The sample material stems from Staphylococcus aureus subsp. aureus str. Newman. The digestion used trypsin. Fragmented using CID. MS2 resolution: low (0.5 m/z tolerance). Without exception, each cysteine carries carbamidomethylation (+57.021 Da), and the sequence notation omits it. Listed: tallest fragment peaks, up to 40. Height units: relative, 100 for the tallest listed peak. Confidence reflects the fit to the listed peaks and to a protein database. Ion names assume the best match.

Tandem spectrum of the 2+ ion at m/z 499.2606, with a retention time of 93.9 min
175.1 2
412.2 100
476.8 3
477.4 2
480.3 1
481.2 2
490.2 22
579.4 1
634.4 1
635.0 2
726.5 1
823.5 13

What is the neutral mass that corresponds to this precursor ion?
Neutral mass = 2 × (m/z − 1.00728) = 996.507 Da.

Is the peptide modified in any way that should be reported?
No modification to report.

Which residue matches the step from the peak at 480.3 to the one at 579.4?
Delta = 99.1; match: valine (V) (residue mass 99.1).

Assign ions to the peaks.
b2 175.1
y6^2 412.2
y3 480.3
precursor-H2O^2 490.2
y4 579.4
y5 726.5
y6 823.5

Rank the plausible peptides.
SSPFVWFK
Posterior probability: 0.99

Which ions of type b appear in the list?
b2.

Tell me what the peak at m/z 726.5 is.
The identity of the m/z 726.5 peak is y5: the last 5 residues (FVWFK), charge 1+.

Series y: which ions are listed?
y3, y4, y5 and y6.

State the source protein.
Carboxylesterase (NWMN_0748, A0A0H3K7L4), residues 63 to 70.